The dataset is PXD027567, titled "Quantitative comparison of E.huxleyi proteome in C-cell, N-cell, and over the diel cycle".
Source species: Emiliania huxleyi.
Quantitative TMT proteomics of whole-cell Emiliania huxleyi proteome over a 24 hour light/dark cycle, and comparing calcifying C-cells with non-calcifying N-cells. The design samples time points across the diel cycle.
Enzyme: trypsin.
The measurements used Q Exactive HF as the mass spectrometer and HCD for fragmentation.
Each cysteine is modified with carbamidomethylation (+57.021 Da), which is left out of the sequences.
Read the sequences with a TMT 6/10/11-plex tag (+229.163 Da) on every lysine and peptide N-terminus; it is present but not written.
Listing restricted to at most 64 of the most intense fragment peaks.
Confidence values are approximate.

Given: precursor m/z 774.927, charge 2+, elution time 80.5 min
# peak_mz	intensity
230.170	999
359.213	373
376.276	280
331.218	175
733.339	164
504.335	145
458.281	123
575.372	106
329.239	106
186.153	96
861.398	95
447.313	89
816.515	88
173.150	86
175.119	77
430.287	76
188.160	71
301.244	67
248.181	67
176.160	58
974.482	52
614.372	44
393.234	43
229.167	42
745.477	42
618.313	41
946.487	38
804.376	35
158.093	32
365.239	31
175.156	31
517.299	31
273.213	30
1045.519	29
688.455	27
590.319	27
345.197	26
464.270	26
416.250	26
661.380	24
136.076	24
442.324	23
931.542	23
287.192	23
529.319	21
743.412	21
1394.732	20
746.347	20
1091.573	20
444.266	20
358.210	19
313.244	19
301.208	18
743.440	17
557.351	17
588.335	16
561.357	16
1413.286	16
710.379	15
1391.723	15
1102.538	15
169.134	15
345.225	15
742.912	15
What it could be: {"EVCDAGLAGAK": 0.99}
Monoisotopic mass: 1547.8383 Da
Share of listed intensity explained: 69%
Measured neutral mass: 1547.839 Da
Stretches of unproven order: none
Peak identities: {"tag ion": 230.170, "a1": 331.218, "b1": 359.213, "y1": 376.276, "a2": 430.287, "y2": 447.313, "b2": 458.281, "y3": 504.335, "y4": 575.372, "a3": 590.319, "b3": 618.313, "y5": 688.455, "b4": 733.339, "y6": 745.477, "b5": 804.376, "y7": 816.515, "b6": 861.398, "y8": 931.542, "a7": 946.487, "b7": 974.482, "b8": 1045.519, "y9": 1091.573, "b9": 1102.538}